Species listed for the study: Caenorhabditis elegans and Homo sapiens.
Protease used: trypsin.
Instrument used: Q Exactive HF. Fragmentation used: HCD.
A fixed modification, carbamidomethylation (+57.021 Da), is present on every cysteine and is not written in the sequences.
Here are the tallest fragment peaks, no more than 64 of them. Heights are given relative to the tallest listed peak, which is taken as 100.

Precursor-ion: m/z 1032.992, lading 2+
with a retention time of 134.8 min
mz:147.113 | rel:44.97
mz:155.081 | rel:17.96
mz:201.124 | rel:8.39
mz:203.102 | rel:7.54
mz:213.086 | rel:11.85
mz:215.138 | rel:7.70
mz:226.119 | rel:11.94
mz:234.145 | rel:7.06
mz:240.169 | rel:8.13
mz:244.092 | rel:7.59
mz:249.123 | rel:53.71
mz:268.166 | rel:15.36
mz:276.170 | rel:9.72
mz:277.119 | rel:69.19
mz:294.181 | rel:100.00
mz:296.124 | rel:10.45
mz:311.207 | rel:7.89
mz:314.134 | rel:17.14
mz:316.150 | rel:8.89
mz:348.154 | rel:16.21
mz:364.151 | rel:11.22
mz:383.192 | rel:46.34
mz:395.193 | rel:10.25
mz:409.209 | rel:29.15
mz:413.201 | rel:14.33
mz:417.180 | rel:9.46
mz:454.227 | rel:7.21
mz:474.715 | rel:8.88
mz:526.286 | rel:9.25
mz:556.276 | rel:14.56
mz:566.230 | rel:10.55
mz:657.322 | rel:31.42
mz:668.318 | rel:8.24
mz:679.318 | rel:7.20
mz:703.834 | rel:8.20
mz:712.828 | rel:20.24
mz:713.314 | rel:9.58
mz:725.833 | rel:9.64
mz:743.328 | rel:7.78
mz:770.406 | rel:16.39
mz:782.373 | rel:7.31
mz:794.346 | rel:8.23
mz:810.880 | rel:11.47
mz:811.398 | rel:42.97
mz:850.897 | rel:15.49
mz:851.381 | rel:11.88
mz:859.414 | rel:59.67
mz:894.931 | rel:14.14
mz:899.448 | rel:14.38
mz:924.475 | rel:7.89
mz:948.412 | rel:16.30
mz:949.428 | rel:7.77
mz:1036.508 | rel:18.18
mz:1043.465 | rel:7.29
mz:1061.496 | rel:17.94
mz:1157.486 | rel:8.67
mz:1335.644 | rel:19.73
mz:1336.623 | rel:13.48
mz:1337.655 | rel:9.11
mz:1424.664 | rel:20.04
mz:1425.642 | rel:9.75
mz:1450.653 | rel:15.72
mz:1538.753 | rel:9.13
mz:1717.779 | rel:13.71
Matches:
1. FEAPGLDGNQHEITFDFK	99%
PTMs: none; Chemical formula: C94H133N23O30; Intensity explained: 62%; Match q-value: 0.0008; Protein match: Fatty acid-binding protein homolog 4 (lbp-4, Q23092); Protein positions: 76-93; Observed mass: 2063.969 Da; Order taken from the database: F1-E2, G8-Q10
Assigned peaks: {"147.113": "y1", "155.081": "PG internal", "215.138": "IT internal", "226.119": "APG internal", "249.123": "a2", "268.166": "PGL internal", "276.170": "y2-H2O", "277.119": "b2", "294.181": "y2", "348.154": "b3", "364.151": "TFD internal", "383.192": "PGLD internal", "409.209": "y3", "556.276": "y4", "657.322": "y5", "668.318": "y11^2", "725.833": "y12^2", "770.406": "y6", "782.373": "y13^2", "810.880": "y14^2", "850.897": "y15-NH3^2", "859.414": "y15^2", "894.931": "y16^2", "899.448": "y7", "1036.508": "y8", "1335.644": "y11", "1450.653": "y12"}